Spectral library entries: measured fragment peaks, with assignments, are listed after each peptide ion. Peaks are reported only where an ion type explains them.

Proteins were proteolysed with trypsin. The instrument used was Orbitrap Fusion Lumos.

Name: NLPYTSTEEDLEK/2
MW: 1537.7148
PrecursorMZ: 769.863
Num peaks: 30
102.055 26 Imm-E
129.102 161 y_1-H2O
130.086 81 y_1-NH3
136.075 119 Imm-Y
147.113 247 y_1
200.139 999 a_2
228.134 147 b_2
231.095 33 int. TE
233.128 657 int. PY-CO
243.134 31 int. LE
258.144 80 y_2-H2O
261.123 301 int. PY
276.155 65 y_2
325.186 79 b_3
344.161 45 int. PYT-H2O
362.171 128 int. PYT
389.237 111 y_3
504.260 128 y_4
598.759 29 y_10-H2O++
633.310 123 y_5
679.288 50 int. PYTSTE
762.347 88 y_6
863.401 125 y_7
950.427 409 y_8
1033.464 66 y_9-H2O
1051.474 791 y_9
1196.538 49 y_10-H2O
1214.538 392 y_10
1293.573 262 y_11-H2O
1311.592 758 y_11
How sure: 0.99

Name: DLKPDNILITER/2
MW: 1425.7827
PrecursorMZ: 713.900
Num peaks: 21
175.119 64 y_1
201.123 70 a_2
213.087 12 int. PD
242.185 20 int. LK
327.129 26 int. PDN
339.203 12 b_3-H2O
405.208 30 y_3
440.212 28 int. PDNI
518.295 28 y_4
535.795 31 y_9++
553.301 23 int. PDNIL
631.376 67 y_5
666.383 13 int. PDNILI
744.459 23 y_6
858.502 136 y_7
973.530 59 y_8
1052.562 28 y_9-H2O
1070.581 999 y_9
1181.654 22 y_10-NH3
1198.678 126 y_10
1426.791 144 p
How sure: 0.99

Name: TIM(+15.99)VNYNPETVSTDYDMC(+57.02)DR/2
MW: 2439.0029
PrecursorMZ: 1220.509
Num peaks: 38
136.075 56 Imm-Y
175.118 412 y_1
187.144 230 a_2
214.119 73 int. VN
215.139 228 b_2
219.117 216 int. M(+15.99)V-CO
227.103 72 int. PE
247.111 253 int. M(+15.99)V
261.126 87 int. IM(+15.99)
278.114 113 int. NY
290.147 48 y_2
298.176 59 b_3-CH4SO
344.164 52 b_3-H2O
360.193 69 int. IM(+15.99)V
361.154 359 int. M(+15.99)VN
362.174 848 b_3
392.156 78 int. NYN
433.153 73 y_3-NH3
450.178 66 y_3
461.243 88 b_4
524.216 116 int. M(+15.99)VNY
558.255 57 b_5-NH3
564.191 78 y_4-NH3
575.282 75 b_5
581.215 999 y_4
674.349 62 b_6-CH4SO
696.247 155 y_5
738.348 182 b_6
859.305 919 y_6
974.326 216 y_7
1075.390 124 y_8
1162.412 896 y_9
1261.481 297 y_10
1362.520 201 y_11
1570.590 70 y_13-H2O
1571.604 116 y_13-NH3
1588.631 599 y_13
1702.677 88 y_14
How sure: 0.99

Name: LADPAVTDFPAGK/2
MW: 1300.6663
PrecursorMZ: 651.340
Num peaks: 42
120.081 48 Imm-F
129.102 62 y_1-H2O
130.086 24 y_1-NH3
141.102 137 int. PA-CO
147.113 58 y_1
157.133 286 a_2
169.097 304 int. PA
185.092 83 int. DP-CO
185.128 254 b_2
186.122 32 y_2-H2O
189.087 19 int. TD-CO
199.071 27 int. TD-H2O
204.134 126 y_2
213.087 116 int. DP
217.082 35 int. TD
226.118 81 int. PAG
268.165 134 int. PAV
275.171 59 y_3
284.124 333 int. ADP
300.155 251 b_3
354.214 59 y_4-H2O
355.160 26 int. ADPA
355.200 25 y_4-NH3
369.214 43 a_4
372.223 732 y_4
383.191 62 int. DPAV
397.209 28 b_4
461.203 36 int. TDFP
468.247 65 b_5
484.239 105 int. PAVTD
492.759 16 y_10-H2O++
519.291 403 y_5
567.311 45 b_6
631.308 77 int. PAVTDF
634.319 202 y_6
735.366 755 y_7
816.424 19 y_8-H2O
834.434 524 y_8
905.471 352 y_9
984.509 28 y_10-H2O
1002.523 999 y_10
1117.554 107 y_11
How sure: 0.99